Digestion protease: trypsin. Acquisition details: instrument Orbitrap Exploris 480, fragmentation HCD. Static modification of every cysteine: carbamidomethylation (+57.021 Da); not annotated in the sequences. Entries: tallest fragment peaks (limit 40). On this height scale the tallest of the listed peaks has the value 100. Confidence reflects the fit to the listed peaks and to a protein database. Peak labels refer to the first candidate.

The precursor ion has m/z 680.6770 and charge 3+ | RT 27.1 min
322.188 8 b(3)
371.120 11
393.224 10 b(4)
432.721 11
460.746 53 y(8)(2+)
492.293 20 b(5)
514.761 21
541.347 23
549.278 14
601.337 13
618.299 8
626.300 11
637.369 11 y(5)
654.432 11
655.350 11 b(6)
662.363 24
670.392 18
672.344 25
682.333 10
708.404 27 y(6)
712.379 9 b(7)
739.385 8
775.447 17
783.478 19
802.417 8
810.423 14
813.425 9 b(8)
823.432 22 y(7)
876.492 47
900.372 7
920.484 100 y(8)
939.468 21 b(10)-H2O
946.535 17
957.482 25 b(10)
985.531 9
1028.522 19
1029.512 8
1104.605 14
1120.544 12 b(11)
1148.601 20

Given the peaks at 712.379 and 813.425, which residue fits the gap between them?
The spacing of 101.046 matches threonine (T), whose residue mass is 101.048.

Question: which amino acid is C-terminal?
Arginine, written R.

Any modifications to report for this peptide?
No, there is none to report.

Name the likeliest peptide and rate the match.
AHLAVYGTSGYPDATFTLR (99%)

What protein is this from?
Dipeptidyl-peptidase (MXAN_0870, Q1DDZ2), residues 534 to 552.

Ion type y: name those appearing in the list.
y5, y6, y7 and y8.

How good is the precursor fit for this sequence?
Calculation gives m/z 680.6777, hence an error of -1.0 ppm.